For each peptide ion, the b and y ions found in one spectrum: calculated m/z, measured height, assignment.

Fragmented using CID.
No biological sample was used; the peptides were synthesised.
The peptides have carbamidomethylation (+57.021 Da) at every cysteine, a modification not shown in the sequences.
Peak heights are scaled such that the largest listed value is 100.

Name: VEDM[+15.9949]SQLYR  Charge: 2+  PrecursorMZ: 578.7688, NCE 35
[
928.42 (100) = y7
338.18 (33) = y2
229.12 (23) = b2
464.71 (22) = y7(2+)
451.27 (21) = y3
666.36 (21) = y5
819.36 (15) = b7
529.23 (14) = y8(2+)
813.39 (12) = y6
982.42 (12) = b8
706.27 (8) = b6
344.15 (7) = b3
491.18 (7) = b4
175.12 (6) = y1
1057.46 (5) = y8
]

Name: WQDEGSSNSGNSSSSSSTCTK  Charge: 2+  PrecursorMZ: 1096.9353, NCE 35
[
1202.50 (100) = y12
1031.43 (97) = y10
1289.53 (89) = y13
1634.66 (87) = y17
857.37 (76) = y8
1490.60 (75) = y15
944.40 (72) = y9
1403.57 (64) = y14
1878.73 (61) = y19
770.33 (54) = y7
683.30 (51) = y6
596.27 (48) = y5
1145.47 (47) = y11
939.87 (46) = y19(2+)
1577.63 (44) = y16
1763.70 (24) = y18
1162.44 (22) = b11
408.19 (19) = y3
509.24 (19) = y4
991.38 (19) = b9
1003.90 (19) = y20(2+)
1249.47 (19) = b12
904.34 (17) = b8
430.17 (16) = b3
1048.40 (15) = b10
1423.54 (13) = b14
315.15 (11) = b2
1945.71 (10) = b19
703.27 (9) = b6
559.21 (8) = b4
882.35 (7) = y18(2+)
1597.60 (7) = b16
790.30 (5) = b7
745.80 (4) = y15(2+)
1785.68 (4) = b18
789.32 (3) = y16(2+)
1336.50 (3) = b13
573.24 (2) = y11(2+)
616.24 (2) = b5
645.27 (2) = y13(2+)
702.29 (2) = y14(2+)
817.83 (2) = y17(2+)
]

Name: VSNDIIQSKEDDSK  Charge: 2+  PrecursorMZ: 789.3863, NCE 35
[
1049.51 (100) = y9
1344.63 (92) = b12
808.37 (52) = y7
936.43 (49) = y8
739.85 (44) = y13(2+)
696.34 (40) = y12(2+)
1162.59 (32) = y10
1229.60 (24) = b11
416.18 (21) = b4
593.24 (21) = y5
639.31 (19) = y11(2+)
234.14 (17) = y2
529.26 (17) = b5
581.80 (17) = y10(2+)
721.34 (16) = y6
1114.57 (15) = b10
349.17 (12) = y3
464.20 (12) = y4
770.40 (11) = b7
642.35 (10) = b6
1277.62 (6) = y11
1431.66 (6) = b13
525.26 (5) = y9(2+)
985.53 (5) = b9
857.44 (4) = b8
672.82 (3) = b12(2+)
1391.66 (3) = y12
716.33 (2) = b13(2+)
557.79 (1) = b10(2+)
]

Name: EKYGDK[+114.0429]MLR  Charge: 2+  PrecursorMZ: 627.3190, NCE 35
[
996.49 (100) = y7
661.38 (93) = y4
833.43 (64) = y6
593.26 (51) = b5
562.80 (44) = y8(2+)
421.21 (26) = b3
498.75 (18) = y7(2+)
419.24 (15) = y3
776.41 (13) = y5
1079.52 (9) = b8
258.14 (6) = b2
288.20 (6) = y2
418.20 (4) = b6(2+)
478.23 (3) = b4
835.39 (3) = b6
297.13 (2) = b5(2+)
966.43 (2) = b7
388.71 (1) = y5(2+)
]

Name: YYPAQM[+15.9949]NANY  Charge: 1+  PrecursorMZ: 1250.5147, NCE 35
[
924.39 (100) = y8
1069.44 (15) = b9
955.40 (7) = b8
1087.45 (7) = y9
756.30 (4) = y6
628.24 (3) = y5
770.32 (3) = b6
884.36 (2) = b7
]

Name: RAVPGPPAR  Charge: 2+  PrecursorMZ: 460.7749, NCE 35
[
594.34 (100) = y6
481.29 (73) = b5
327.21 (63) = b3
746.43 (60) = b8
764.44 (56) = y8
175.12 (52) = y1
693.40 (30) = y7
578.34 (23) = b6
440.26 (17) = y4
289.67 (13) = b6(2+)
297.67 (13) = y6(2+)
497.28 (10) = y5
228.15 (9) = b2
338.20 (6) = b7(2+)
424.27 (6) = b4
220.63 (4) = y4(2+)
675.39 (4) = b7
343.21 (3) = y3
347.21 (3) = y7(2+)
212.64 (2) = b4(2+)
241.15 (1) = b5(2+)
246.16 (1) = y2
]

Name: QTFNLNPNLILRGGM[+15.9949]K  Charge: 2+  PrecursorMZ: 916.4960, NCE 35
[
1114.64 (100) = y10
1228.68 (42) = y11
801.94 (29) = y14(2+)
843.44 (19) = b15(2+)
852.47 (19) = y15(2+)
677.38 (13) = y6
790.46 (13) = y7
564.29 (10) = y5
718.35 (10) = b6
769.93 (10) = b14(2+)
1341.77 (10) = y12
614.85 (6) = y11(2+)
671.39 (6) = y12(2+)
728.41 (6) = y13(2+)
903.54 (6) = y8
1424.80 (6) = b12
1455.81 (6) = y13
712.90 (3) = b12(2+)
741.41 (3) = b13(2+)
815.40 (3) = b7
1481.82 (3) = b13
]

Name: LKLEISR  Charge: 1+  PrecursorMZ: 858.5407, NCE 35
[
597.40 (100) = b5
375.24 (89) = y3
484.31 (69) = b4
684.43 (61) = b6
617.36 (49) = y5
745.46 (37) = y6
355.27 (21) = b3
262.15 (15) = y2
504.28 (14) = y4
242.19 (5) = b2
]

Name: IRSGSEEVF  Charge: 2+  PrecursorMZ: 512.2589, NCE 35
[
429.72 (100) = b8(2+)
858.43 (89) = b8
759.36 (40) = b7
166.09 (19) = y1
380.19 (11) = b7(2+)
265.15 (7) = y2
630.32 (5) = b6
754.33 (5) = y7
270.19 (4) = b2
455.72 (3) = y8(2+)
501.28 (3) = b5
394.20 (1) = y3
]